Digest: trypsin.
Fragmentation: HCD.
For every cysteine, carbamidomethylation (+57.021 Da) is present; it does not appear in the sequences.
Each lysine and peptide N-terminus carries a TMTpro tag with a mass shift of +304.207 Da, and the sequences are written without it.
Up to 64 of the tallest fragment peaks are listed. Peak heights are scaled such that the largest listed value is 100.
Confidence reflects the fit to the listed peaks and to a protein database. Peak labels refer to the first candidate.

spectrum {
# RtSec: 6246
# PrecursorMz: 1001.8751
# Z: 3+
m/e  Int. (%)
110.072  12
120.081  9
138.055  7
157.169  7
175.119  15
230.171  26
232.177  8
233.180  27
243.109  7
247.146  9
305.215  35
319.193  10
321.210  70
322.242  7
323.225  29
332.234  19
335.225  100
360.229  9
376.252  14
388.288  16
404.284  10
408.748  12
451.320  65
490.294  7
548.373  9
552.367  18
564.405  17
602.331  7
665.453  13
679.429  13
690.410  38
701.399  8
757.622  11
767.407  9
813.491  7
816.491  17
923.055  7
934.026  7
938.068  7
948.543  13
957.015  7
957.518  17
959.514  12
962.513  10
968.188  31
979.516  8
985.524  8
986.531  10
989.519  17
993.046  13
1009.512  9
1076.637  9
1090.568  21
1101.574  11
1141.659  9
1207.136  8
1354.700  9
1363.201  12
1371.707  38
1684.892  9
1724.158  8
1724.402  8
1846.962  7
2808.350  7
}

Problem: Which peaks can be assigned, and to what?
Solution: 110.072 imm(H) | 120.081 imm(F) | 305.215 intact tag | 376.252 b1 | 408.748 y4^2 | 451.320 y1 | 548.373 a3 | 564.405 y2 | 679.429 y3 | 690.410 b4 | 767.407 y10^2 | 816.491 y4 | 957.518 y14^2 | 989.519 b7 | 1076.637 y6 | 1090.568 b8 | 1371.707 b11

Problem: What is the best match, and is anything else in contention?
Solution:
- ASLNPSDTPPSVVNEDFLHDLK (confident, 99%)